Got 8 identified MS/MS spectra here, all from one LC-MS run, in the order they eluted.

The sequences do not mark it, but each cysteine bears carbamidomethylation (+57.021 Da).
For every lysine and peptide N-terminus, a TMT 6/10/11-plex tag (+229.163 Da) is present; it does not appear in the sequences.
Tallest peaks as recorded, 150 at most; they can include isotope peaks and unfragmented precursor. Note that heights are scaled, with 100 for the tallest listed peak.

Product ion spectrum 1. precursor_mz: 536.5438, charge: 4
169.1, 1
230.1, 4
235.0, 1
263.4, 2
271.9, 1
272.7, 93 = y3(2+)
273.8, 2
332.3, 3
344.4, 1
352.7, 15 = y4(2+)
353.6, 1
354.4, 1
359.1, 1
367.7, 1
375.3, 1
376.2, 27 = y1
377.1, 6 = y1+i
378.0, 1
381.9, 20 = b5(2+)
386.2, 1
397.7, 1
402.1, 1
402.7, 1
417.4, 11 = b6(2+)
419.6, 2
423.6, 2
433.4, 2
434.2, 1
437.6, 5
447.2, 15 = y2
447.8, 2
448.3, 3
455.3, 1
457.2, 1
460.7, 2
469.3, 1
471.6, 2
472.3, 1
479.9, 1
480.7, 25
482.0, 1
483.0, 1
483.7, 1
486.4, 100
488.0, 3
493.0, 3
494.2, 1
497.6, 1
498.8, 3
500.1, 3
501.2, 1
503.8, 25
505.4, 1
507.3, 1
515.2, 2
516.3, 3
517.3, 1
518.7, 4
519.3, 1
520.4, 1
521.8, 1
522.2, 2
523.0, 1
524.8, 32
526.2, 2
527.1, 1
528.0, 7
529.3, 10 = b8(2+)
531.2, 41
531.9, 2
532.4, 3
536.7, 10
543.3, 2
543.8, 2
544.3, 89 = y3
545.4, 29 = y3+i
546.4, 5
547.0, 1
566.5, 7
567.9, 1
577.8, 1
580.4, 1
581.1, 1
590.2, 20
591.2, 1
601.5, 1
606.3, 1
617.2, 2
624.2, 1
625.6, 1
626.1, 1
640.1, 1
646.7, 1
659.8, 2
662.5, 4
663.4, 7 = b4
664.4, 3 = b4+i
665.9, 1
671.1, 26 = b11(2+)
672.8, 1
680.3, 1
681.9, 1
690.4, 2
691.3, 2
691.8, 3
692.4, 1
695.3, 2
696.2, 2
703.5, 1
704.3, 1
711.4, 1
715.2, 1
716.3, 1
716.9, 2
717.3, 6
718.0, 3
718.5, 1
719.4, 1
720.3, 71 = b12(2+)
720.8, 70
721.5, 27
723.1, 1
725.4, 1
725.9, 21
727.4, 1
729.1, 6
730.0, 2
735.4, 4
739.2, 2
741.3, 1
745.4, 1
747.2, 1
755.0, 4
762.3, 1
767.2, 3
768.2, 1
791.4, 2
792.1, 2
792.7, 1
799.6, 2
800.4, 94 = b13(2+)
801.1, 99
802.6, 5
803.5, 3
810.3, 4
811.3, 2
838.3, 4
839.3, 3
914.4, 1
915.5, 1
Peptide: AAQYVASHPGEVCPAK, very strong, 99%

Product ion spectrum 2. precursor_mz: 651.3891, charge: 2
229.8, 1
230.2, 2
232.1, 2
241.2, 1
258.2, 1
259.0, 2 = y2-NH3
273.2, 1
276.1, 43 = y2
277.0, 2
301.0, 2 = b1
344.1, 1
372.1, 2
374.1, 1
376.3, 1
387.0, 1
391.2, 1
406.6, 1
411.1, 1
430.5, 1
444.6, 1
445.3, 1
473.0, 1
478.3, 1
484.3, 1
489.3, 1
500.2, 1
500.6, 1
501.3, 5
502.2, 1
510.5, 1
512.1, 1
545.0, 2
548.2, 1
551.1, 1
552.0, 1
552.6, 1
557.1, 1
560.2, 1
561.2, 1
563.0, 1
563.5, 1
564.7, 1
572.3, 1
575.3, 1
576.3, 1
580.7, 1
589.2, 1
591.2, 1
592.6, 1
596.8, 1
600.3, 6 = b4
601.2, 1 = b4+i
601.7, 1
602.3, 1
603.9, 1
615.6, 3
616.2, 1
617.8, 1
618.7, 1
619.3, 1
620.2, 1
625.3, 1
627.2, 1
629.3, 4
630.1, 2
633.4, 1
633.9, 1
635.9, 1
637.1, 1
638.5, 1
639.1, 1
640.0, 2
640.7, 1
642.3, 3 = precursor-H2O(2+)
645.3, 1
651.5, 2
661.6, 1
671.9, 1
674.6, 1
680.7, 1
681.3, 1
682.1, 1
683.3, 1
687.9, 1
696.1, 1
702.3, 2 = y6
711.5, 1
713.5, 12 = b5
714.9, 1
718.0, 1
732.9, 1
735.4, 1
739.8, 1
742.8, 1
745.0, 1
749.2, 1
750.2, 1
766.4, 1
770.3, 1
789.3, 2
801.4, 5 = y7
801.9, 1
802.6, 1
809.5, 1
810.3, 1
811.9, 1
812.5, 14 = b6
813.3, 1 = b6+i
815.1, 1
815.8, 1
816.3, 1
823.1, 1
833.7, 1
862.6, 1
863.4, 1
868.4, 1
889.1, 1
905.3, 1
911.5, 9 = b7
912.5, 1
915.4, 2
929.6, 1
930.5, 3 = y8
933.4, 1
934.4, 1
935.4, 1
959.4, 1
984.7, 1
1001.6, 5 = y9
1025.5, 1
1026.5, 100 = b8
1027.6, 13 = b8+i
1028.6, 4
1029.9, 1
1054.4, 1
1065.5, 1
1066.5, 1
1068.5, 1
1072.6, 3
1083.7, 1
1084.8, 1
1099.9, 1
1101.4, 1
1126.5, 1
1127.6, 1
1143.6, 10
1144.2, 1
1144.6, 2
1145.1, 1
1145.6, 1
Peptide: AAEVLVVDTR, very strong, 99%

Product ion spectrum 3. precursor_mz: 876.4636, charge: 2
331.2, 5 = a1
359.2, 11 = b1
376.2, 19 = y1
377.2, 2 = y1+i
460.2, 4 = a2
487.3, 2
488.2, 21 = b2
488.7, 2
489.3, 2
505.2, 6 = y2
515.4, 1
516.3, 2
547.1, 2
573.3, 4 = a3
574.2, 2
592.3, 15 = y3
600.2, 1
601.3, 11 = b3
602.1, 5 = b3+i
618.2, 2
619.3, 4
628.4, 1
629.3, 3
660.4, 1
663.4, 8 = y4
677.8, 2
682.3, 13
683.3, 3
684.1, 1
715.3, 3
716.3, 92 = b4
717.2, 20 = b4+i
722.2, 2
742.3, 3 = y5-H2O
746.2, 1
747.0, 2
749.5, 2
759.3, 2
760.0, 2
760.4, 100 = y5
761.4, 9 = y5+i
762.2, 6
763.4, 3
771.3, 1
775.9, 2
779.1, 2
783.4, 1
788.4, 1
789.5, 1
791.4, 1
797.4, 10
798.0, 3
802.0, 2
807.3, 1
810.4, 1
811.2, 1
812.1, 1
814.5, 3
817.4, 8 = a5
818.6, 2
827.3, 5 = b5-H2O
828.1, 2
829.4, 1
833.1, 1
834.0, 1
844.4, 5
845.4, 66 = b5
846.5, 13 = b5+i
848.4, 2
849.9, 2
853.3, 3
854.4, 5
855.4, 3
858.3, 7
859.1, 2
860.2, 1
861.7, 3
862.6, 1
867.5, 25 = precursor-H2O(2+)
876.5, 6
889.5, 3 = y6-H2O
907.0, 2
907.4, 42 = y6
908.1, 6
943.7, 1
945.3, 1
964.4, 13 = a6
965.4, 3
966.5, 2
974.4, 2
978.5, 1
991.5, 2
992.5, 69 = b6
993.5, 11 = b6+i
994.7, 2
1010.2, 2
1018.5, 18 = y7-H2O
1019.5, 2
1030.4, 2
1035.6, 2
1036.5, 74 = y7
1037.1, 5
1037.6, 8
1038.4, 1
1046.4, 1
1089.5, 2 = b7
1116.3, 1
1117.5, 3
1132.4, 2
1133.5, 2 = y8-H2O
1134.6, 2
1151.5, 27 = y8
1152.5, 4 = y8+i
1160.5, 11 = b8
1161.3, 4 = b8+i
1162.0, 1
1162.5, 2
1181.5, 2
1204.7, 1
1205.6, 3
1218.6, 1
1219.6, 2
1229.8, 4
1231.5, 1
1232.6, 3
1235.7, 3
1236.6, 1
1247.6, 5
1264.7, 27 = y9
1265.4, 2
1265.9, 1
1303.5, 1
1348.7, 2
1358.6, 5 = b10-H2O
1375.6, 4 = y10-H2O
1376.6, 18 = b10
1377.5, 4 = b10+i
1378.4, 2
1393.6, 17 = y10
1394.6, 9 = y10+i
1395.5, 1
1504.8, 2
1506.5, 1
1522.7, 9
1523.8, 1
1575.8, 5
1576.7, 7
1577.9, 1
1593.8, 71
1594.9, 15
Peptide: EELDEFPASEK, very strong, 99%

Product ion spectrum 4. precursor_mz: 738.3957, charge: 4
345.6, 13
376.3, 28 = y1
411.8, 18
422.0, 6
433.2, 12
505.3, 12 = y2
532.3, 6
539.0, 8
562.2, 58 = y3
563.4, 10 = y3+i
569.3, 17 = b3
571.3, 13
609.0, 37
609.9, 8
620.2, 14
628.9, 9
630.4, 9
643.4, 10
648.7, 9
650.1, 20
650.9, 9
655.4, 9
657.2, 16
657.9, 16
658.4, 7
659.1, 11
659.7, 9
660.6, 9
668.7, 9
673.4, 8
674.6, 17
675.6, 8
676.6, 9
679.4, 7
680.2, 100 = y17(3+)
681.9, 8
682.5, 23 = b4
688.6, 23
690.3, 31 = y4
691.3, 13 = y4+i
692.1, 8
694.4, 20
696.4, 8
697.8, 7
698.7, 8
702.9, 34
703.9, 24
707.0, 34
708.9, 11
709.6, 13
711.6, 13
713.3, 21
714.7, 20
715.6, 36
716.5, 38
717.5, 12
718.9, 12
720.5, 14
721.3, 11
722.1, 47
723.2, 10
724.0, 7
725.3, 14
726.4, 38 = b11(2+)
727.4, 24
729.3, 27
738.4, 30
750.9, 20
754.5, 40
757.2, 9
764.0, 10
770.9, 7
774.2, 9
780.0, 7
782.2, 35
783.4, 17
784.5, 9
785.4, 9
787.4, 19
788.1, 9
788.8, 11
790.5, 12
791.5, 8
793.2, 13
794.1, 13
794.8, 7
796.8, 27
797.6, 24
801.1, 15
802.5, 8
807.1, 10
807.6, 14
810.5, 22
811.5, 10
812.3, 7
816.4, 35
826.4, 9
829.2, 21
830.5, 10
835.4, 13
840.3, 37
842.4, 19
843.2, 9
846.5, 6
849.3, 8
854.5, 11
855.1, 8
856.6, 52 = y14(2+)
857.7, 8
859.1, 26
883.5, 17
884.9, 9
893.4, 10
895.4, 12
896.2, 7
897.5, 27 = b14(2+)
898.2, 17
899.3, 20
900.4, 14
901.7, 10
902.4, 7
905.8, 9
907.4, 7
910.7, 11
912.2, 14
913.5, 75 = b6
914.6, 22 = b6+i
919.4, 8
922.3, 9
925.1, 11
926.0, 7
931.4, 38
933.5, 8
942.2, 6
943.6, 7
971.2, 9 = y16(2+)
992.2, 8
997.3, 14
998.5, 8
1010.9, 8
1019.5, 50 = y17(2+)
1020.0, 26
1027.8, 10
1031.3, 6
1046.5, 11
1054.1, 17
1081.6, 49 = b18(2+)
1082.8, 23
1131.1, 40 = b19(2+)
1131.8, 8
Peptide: EPILCAPNDPDDARPLSAVQGEK, very strong, 99%

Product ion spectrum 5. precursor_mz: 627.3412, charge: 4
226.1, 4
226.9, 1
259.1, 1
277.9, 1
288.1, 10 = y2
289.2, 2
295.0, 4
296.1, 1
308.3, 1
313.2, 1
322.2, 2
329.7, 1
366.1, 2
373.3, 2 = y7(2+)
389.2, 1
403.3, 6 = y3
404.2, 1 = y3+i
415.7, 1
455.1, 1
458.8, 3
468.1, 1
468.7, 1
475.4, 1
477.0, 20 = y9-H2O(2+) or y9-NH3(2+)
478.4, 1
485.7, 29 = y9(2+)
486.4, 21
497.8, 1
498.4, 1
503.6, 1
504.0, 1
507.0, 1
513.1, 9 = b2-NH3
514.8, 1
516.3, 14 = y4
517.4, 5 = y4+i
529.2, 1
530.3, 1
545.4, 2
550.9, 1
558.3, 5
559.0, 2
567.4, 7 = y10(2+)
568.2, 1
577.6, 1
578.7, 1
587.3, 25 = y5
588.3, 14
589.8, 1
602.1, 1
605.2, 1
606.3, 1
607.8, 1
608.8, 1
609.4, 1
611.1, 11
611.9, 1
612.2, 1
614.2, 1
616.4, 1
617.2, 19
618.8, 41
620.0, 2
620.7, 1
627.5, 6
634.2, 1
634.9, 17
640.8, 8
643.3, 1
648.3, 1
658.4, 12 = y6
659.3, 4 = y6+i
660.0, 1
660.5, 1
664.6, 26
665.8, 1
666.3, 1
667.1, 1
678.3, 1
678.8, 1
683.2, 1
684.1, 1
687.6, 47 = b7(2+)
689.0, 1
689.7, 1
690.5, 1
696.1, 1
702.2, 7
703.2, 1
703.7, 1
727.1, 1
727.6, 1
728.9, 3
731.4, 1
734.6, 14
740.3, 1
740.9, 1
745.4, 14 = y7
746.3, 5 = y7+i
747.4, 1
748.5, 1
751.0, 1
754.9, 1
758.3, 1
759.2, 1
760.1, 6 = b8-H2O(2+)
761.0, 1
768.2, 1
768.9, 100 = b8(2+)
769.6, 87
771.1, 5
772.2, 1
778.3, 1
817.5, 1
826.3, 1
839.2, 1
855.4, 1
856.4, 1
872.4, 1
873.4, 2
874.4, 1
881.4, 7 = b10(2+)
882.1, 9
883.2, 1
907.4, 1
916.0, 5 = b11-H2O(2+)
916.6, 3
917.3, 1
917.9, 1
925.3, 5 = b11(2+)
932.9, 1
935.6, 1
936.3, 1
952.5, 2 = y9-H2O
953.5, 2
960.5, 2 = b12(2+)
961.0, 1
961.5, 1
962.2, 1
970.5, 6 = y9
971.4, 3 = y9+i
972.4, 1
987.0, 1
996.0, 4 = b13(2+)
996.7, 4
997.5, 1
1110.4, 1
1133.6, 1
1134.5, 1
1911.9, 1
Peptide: NWIDKEEYPQSAAIDLR, very strong, 99%

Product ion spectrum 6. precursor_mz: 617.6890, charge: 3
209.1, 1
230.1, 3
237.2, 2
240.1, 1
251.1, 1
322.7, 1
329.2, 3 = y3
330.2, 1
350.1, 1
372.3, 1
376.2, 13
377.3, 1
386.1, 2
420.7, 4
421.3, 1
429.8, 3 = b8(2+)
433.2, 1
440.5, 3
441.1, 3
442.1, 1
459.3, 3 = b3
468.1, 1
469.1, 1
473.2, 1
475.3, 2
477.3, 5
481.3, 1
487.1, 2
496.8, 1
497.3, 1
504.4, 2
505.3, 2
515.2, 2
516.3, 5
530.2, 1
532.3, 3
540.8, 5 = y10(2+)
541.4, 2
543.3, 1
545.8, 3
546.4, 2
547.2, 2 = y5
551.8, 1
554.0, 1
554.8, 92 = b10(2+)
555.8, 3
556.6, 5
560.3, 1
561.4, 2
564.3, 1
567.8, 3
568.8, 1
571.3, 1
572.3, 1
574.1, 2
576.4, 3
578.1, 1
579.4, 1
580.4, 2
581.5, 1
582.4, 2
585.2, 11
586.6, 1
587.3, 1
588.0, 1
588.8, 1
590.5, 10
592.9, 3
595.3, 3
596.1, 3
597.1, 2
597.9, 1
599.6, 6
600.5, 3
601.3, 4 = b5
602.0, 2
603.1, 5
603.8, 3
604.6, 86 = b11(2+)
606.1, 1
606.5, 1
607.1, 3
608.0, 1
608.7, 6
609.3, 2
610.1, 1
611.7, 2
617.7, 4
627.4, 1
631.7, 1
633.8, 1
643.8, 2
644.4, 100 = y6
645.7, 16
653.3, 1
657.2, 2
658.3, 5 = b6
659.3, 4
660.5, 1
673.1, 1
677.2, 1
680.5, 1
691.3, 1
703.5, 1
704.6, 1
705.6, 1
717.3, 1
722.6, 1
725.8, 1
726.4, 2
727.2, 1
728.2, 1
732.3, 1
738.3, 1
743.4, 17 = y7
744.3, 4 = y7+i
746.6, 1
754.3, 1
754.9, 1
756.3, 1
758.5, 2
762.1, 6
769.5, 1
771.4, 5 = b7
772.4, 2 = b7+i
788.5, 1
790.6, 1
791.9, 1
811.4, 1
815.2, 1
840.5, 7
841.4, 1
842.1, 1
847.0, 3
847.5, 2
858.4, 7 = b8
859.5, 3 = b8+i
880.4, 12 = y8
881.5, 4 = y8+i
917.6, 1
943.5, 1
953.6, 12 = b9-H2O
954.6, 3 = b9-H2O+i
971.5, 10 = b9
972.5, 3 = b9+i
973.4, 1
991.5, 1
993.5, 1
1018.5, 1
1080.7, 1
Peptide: AASAAGLSIHVPFAPGR, very strong, 99%

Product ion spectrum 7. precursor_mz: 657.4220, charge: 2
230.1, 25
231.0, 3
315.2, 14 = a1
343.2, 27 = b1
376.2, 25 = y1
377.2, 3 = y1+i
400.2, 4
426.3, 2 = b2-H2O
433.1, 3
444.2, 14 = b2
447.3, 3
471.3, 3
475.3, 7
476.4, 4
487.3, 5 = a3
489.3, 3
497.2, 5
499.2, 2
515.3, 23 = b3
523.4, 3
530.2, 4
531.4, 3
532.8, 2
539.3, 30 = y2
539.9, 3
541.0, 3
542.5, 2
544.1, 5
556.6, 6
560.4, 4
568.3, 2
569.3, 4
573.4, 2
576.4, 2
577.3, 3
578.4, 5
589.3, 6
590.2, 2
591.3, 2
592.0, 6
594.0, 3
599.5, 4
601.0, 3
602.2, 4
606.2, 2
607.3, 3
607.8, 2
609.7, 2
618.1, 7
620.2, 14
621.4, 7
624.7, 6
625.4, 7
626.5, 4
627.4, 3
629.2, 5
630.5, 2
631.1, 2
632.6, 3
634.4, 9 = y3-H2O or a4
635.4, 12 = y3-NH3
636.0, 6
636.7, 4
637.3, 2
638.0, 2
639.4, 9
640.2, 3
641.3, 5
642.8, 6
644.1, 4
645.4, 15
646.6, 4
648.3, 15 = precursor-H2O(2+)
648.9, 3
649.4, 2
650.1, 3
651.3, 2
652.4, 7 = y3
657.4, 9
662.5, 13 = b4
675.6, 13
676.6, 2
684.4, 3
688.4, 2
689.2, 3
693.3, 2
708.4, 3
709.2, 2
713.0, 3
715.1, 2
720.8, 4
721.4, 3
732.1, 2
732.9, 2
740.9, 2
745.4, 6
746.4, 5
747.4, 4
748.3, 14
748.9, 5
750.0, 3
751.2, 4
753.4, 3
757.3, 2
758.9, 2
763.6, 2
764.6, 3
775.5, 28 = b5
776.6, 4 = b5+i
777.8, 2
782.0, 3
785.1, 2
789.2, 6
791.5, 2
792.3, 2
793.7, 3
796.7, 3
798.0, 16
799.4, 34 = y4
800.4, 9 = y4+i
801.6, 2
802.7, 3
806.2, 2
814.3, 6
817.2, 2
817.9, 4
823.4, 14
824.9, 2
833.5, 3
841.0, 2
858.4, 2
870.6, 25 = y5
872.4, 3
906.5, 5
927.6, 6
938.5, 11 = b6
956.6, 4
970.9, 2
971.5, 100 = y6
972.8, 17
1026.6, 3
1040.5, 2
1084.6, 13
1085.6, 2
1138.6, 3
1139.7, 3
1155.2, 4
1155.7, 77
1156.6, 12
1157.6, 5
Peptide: ITAFIYK, very strong, 99%

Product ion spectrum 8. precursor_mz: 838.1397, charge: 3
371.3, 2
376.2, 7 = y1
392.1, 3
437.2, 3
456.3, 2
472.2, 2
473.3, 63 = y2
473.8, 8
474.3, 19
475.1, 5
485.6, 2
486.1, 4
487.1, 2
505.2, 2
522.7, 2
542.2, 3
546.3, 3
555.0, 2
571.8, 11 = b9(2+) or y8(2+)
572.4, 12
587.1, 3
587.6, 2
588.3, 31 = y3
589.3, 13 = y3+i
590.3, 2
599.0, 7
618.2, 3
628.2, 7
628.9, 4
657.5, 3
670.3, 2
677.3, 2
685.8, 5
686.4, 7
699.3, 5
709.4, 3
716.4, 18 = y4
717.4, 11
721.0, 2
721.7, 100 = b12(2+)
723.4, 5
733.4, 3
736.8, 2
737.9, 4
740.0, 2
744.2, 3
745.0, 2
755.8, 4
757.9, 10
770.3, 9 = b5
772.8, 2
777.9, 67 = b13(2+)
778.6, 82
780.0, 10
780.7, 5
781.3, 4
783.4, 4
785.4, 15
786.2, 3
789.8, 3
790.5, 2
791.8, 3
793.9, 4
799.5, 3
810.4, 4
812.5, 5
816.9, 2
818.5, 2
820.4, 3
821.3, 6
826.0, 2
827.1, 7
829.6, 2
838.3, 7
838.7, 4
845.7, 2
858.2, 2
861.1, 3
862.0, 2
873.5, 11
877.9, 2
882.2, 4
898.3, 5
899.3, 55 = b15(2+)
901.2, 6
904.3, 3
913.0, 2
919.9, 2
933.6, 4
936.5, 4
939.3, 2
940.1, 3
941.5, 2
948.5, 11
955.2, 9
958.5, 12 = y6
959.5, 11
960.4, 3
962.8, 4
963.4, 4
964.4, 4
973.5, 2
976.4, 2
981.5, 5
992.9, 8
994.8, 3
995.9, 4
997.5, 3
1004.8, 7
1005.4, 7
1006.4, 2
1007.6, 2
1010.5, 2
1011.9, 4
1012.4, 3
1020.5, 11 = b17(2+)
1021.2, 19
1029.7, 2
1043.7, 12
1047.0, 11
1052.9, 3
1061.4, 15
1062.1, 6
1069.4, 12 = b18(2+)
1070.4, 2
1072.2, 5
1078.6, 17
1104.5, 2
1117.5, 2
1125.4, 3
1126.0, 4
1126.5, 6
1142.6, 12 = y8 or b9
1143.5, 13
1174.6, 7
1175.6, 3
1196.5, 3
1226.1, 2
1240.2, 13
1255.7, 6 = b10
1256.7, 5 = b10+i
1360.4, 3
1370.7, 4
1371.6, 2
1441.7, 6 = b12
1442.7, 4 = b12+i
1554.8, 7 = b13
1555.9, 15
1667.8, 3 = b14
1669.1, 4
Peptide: IADQISDAVLDAILEQDPK, very strong, 99%

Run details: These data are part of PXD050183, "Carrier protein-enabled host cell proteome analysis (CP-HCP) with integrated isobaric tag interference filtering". The sample is from Escherichia coli. Recorded for this sample: strain: DH5-alpha; material: cell lysate digest; medium: LB broth. Protease for the digest: trypsin. Tandem mass spectra were obtained on Orbitrap Fusion by means of CID fragmentation. Fragment masses are of low resolution, good to about 0.5 m/z.